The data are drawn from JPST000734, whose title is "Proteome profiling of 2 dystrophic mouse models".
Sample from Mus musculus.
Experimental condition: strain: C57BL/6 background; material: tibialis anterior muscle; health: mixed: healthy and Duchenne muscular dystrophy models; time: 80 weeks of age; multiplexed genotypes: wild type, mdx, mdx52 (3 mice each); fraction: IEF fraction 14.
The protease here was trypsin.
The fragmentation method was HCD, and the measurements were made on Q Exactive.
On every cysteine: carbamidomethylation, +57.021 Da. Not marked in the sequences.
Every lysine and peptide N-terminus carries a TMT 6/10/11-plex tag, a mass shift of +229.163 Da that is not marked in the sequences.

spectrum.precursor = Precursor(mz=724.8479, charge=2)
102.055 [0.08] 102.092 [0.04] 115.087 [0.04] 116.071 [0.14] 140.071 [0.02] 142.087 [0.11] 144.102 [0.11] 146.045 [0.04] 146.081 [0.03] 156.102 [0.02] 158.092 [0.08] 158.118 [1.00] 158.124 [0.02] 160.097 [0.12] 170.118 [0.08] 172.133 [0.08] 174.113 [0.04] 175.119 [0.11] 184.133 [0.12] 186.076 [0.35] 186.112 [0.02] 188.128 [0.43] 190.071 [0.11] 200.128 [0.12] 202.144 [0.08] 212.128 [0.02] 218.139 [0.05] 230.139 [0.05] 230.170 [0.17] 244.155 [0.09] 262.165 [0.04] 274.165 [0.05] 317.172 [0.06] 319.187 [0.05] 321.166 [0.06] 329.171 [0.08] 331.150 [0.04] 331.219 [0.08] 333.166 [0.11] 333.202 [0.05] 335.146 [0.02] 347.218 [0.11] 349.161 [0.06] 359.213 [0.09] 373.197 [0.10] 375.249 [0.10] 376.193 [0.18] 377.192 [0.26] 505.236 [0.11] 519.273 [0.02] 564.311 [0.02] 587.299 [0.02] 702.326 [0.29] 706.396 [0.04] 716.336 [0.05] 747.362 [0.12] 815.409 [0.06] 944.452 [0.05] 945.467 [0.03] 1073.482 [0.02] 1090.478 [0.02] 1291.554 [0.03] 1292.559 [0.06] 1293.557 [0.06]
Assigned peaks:
102.055  imm E
158.092  y1-17
175.119  y1
230.170  intact tag
331.219  a1
359.213  b1
376.193  y4
505.236  y5
587.299  b3
702.326  b4
716.336  prec-17^2
747.362  y7
815.409  b5
944.452  b6
1090.478  y10
Interpretation: ENNDIEEGGSR (0.99)
Theoretical neutral mass: 1447.6742 Da
Source protein: Optineurin (Optn, Q8K3K8)
Taxon: Mus musculus
Precursor neutral mass: 1447.681 Da